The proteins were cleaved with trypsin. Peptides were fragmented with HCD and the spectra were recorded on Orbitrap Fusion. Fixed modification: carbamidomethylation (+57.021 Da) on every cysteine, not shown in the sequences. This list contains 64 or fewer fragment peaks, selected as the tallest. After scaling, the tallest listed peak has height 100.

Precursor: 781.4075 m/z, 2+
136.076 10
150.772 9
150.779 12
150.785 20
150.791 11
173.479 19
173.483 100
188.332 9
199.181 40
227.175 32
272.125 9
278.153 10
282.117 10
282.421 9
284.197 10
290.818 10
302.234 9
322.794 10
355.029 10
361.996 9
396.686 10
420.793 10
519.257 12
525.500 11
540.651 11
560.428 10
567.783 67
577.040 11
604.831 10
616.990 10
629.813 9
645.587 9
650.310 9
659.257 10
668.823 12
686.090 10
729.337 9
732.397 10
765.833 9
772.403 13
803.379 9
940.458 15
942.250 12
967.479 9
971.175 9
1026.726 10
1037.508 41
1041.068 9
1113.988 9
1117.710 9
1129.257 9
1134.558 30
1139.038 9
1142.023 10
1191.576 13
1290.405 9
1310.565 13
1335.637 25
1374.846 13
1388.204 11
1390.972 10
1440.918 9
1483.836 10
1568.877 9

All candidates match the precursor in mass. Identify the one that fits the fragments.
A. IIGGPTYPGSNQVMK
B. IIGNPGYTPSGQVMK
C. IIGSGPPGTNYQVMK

IIGSGPPGTNYQVMK, labeled C.

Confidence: 99%
Peaks accounted for: 278.153 = y2 | 940.458 = y8 | 1037.508 = y9 | 519.257 = y9(2+) | 1134.558 = y10 | 567.783 = y10(2+) | 1191.576 = y11 | 1335.637 = y13 | 227.175 = b2 | 284.197 = b3 | 199.181 = a2 | 772.403 = precursor-H2O(2+) | 136.076 = immonium Y